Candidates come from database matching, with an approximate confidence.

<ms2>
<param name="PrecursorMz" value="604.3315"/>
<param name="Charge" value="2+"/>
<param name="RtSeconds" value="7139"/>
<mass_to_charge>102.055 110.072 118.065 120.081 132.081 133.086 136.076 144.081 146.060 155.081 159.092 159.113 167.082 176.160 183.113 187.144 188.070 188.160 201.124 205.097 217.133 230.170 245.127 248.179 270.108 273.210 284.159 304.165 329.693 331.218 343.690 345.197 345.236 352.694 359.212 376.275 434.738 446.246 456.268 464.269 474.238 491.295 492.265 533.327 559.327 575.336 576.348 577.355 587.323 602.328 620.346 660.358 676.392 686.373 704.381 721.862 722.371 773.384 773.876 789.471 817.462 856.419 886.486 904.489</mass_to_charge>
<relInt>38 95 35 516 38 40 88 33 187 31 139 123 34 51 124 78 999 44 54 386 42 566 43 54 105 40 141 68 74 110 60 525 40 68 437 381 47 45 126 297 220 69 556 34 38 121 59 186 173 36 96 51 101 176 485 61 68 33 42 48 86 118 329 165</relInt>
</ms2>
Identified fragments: y1 (205.097), y2 (304.165), b1 (359.212), b2 (456.268), b4 (704.381), b5 (817.462), b6 (904.489), y5-H2O (587.323), b4-H2O (686.373), b6-H2O (886.486), a1 (331.218), a3 (575.336), a5 (789.471), Imm-E (102.055), Imm-F (120.081), Imm-W (159.092), intact tag (230.170)
First choice: (+229.16)-EPFTISVW [very high]
Explained intensity: 41%
Precursor neutral mass: 1206.648 Da
Specificity: one end was not made by the enzyme

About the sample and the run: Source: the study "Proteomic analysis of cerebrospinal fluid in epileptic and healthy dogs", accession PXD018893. In terms of species, the sample is from Canis lupus familiaris. Experimental condition: material: cerebrospinal fluid. Proteins were digested with trypsin. The mass spectrometer used for acquisition was Q Exactive Plus.